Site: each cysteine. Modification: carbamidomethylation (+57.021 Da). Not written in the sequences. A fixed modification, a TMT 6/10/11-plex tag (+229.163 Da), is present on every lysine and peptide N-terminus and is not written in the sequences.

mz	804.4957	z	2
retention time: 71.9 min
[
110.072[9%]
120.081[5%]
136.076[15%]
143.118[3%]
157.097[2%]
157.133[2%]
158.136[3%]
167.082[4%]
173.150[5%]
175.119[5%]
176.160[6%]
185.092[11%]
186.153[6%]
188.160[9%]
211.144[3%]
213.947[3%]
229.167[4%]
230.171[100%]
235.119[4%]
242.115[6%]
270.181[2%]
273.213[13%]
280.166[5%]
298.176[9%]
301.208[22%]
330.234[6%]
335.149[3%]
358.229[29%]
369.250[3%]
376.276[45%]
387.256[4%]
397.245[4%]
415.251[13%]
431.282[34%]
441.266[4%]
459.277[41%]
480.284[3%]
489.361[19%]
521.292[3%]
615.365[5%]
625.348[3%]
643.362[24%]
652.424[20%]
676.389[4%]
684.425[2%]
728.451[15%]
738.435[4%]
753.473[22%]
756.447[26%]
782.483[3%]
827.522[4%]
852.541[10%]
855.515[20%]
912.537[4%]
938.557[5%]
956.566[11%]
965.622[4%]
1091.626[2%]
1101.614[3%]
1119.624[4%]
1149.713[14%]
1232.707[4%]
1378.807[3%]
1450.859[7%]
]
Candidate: AGTPSLVTYLK
Estimated confidence: 99%
Modifications: only the fixed ones | Chemical formula: C69[13C]8H128N14[15N]2O20 | Monoisotopic mass: 1606.9700 Da | Share of listed intensity explained: 82% | Bond coverage: 9 of 10 | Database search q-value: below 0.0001 | Protein: Obscurin (Obscn, A2AAJ9) | Protein positions: 5760-5770 | Species: Mus musculus | Neutral mass: 1606.977 Da
Fragment annotation: 136.076 [Imm-Y], 157.097 [int PS-CO], 167.082 [int PS-H2O], 185.092 [int PS], 230.171 [whole tag], 273.213 [a1], 280.166 [int PSL-H2O], 298.176 [int PSL], 301.208 [b1], 330.234 [a2], 358.229 [b2], 376.276 [y1], 397.245 [int PSLV], 431.282 [a3], 441.266 [b3-H2O], 459.277 [b3], 489.361 [y2], 615.365 [a5], 625.348 [b5-H2O], 643.362 [b5], 652.424 [y3], 728.451 [a6], 738.435 [b6-H2O], 753.473 [y4], 756.447 [b6], 827.522 [a7], 852.541 [y5], 855.515 [b7], 938.557 [b8-H2O], 956.566 [b8], 965.622 [y6], 1091.626 [a9], 1101.614 [b9-H2O], 1119.624 [b9], 1149.713 [y8], 1232.707 [b10]

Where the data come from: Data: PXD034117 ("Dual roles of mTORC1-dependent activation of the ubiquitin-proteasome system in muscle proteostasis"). The origin of the sample is Mus musculus. Sample conditions: material: skeletal muscle. The peptides result from digestion with trypsin. Note that the instrument was Q Exactive HF.